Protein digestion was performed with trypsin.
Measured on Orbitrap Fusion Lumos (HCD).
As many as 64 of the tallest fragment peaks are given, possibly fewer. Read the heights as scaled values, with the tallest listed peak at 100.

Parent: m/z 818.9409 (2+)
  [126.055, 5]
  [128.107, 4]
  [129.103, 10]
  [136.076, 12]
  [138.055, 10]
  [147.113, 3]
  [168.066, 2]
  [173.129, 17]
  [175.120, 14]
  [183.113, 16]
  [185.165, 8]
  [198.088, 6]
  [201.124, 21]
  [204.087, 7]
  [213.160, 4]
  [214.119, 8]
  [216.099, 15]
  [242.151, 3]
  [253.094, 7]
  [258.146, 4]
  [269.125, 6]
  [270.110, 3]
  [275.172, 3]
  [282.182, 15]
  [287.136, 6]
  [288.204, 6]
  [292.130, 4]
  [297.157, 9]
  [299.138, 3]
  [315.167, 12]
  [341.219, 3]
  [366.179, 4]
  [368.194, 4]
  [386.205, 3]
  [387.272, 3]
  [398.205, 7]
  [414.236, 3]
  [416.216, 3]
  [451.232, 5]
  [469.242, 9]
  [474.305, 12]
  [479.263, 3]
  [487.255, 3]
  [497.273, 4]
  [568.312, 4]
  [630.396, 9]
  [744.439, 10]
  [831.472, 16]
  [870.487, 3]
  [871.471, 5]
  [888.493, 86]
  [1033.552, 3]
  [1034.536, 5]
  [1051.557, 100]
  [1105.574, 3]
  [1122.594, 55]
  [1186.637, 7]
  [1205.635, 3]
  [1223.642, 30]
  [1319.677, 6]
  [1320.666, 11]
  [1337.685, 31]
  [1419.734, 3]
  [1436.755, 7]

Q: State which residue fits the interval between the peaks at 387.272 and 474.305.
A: Delta = 87.033; match: serine (S) (residue mass 87.032).

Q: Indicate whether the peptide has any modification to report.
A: None.

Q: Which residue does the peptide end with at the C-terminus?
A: That is arginine (R).

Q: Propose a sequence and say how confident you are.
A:
1. VTVNTAYGSNGVSVLR (prob. 0.99)

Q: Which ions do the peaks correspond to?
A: 1051.557 (y10), 888.493 (y9), 1122.594 (y11), 1337.685 (y13), 1223.642 (y12), 201.124 (b2), 173.129 (a2), 183.113 (b2-H2O), 831.472 (y8), 282.182 (b3-H2O), 216.099 (int NT), 175.120 (y1), 315.167 (int TVN), 474.305 (y4), 136.076 (immonium Y), 1320.666 (y13-NH3), 744.439 (y7), 297.157 (int TVN-H2O), 630.396 (y6), 185.165 (int VL-CO), 214.119 (int VN), 1436.755 (y14), 288.204 (y2), 1319.677 (y13-H2O), 198.088 (int NT-H2O), 287.136 (int NTA), 269.125 (int NTA-H2O), 1034.536 (y10-NH3), 871.471 (y9-NH3), 568.312 (b6-H2O), 292.130 (int AYG), 497.273 (b5-H2O), 213.160 (int VL), 1205.635 (y12-H2O), 414.236 (b4), 1033.552 (y10-H2O), 416.216 (int TVNT), 1419.734 (y14-NH3), 387.272 (y3), 386.205 (int VNTA), 870.487 (y9-H2O), 1105.574 (y11-NH3)